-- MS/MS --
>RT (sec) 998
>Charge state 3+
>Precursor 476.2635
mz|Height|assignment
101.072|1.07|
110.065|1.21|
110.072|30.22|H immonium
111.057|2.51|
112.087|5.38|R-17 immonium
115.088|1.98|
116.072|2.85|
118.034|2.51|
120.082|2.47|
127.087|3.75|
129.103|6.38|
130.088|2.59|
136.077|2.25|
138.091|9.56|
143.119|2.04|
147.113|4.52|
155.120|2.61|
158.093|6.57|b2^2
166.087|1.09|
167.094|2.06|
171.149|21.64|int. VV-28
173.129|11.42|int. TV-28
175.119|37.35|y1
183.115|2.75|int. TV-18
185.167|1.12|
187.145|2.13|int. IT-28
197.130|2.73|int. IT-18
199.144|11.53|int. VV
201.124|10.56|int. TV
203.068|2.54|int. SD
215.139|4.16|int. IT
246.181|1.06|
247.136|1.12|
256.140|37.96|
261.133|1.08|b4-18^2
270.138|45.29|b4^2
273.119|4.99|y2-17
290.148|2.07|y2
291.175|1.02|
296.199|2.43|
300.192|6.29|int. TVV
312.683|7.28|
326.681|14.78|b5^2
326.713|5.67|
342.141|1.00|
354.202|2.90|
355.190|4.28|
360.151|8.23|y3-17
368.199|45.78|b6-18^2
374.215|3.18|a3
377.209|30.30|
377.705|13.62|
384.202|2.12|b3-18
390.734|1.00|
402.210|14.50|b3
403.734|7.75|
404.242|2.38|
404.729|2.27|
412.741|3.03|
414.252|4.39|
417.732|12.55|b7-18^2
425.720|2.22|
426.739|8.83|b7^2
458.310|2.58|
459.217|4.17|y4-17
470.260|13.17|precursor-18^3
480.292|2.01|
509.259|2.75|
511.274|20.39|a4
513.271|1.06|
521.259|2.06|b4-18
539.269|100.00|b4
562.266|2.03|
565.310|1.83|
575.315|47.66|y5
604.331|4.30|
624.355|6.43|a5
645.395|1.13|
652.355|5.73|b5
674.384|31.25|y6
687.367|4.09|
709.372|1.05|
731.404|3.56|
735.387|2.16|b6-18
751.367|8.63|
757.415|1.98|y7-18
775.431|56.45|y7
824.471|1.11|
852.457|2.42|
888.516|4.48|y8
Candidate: [+57.0215]-RTSHITVVVSDR
Confidence: 0.45
Next best: RTSH[+57.0215]ITVVVSDR (confidence 0.10)
Too few site-determining ions to place the modification firmly.
Measured neutral mass: 1425.769 Da

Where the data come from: Experimental condition: method: data-dependent acquisition. The proteins had been digested by trypsin. Frag. method: HCD.